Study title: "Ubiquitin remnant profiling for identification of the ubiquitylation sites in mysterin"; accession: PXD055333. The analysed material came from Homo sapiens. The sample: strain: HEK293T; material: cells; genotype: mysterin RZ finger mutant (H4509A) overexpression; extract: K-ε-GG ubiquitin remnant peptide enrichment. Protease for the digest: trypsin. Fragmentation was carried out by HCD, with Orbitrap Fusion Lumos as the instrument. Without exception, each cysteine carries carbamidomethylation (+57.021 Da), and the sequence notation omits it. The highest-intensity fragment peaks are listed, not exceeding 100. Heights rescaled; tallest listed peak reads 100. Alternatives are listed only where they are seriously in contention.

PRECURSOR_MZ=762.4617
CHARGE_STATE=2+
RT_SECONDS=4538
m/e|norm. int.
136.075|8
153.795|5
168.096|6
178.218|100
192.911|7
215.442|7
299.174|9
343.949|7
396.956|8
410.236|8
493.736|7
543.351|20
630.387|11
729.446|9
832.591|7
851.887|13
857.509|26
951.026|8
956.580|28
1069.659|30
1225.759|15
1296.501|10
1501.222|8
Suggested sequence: LGQGVLVQVSPSLVK (confidence 99%)
Modified residues: none
Elemental formula: C69H122N18O20
Monoisotopic mass: 1522.9083 Da
Precursor error: +0.4 ppm
Share of listed intensity explained: 41%
Protein match: Exosome complex component RRP4 (EXOSC2, Q13868)
Protein positions: 166-180
Species: Homo sapiens
Observed mass: 1522.909 Da
Stretches of unproven order: L1-Q3, G4-V5, P11-K15
Fragment matches: 299.174 [b3], 543.351 [y5], 630.387 [y6], 729.446 [y7], 857.509 [y8], 956.580 [y9], 1069.659 [y10], 1225.759 [y12]